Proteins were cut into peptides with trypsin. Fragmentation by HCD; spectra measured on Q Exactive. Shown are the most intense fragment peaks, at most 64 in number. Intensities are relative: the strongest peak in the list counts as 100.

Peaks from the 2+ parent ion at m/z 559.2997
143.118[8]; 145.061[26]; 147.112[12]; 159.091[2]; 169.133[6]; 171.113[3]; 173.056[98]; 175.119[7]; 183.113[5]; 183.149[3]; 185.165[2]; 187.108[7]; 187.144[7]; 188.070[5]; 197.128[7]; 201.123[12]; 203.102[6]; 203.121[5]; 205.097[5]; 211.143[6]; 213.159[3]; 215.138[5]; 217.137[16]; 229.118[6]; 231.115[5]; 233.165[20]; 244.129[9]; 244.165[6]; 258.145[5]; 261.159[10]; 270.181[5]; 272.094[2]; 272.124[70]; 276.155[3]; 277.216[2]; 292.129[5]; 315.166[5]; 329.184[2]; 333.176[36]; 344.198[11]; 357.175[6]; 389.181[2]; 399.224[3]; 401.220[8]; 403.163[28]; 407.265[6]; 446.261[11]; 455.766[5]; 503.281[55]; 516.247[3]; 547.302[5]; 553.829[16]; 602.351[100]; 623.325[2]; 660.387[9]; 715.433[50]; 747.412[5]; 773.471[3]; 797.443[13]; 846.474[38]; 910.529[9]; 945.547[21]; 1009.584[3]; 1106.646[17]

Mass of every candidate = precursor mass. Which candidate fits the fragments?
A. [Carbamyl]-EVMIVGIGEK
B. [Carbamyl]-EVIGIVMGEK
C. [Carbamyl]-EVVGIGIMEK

Best fit: A
b and y ions matched in the spectrum: 13 for A, 7 for B and 7 for C.

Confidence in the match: fairly confident, 90%
Peak labels: {"y1": 147.112, "y2": 276.155, "y3": 333.176, "y4": 446.261, "y5": 503.281, "y6": 602.351, "y7": 715.433, "y8": 846.474, "y9": 945.547, "b1": 173.056, "b2": 272.124, "b3": 403.163, "b4": 516.247, "y2-H2O": 258.145, "y3-H2O": 315.166, "a1": 145.061, "a2": 244.129, "internal GI-CO": 143.118, "internal GI": 171.113, "internal IV-CO": 185.165, "internal VM-CO": 203.121, "internal IV": 213.159, "internal VM": 231.115, "internal IVG": 270.181, "internal VMI": 344.198, "internal GIGE": 357.175, "internal MIVG": 401.220}